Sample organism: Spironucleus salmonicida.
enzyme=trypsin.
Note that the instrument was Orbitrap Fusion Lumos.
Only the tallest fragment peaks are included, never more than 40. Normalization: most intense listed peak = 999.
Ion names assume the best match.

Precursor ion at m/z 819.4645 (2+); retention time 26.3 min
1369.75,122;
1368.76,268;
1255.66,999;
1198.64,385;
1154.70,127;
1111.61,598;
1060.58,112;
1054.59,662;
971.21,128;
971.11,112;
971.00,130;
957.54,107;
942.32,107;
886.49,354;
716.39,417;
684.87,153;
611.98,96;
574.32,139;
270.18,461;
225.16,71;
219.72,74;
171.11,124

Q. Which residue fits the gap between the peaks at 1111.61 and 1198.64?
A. The gap equals 87.03 and corresponds to serine (S), which has a residue mass of 87.03.

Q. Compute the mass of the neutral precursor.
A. Computed: 1636.914 Da. Method: (m/z − 1.00728) × 2.

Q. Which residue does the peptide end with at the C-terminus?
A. The residue is lysine (K).

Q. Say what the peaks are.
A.
574.32: y6
716.39: y8 +AA
886.49: y10 +GI
1054.59: y12 +PA
1111.61: y13 +G
1198.64: y14 +S
1255.66: y15 +G
684.87: y16²⁺ +I
171.11: b2 +VA
270.18: b3 +V

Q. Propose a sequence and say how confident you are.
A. VAVIGSGPAGIAAAGEVAK
Estimated confidence: very high

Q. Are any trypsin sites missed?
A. Count: 0.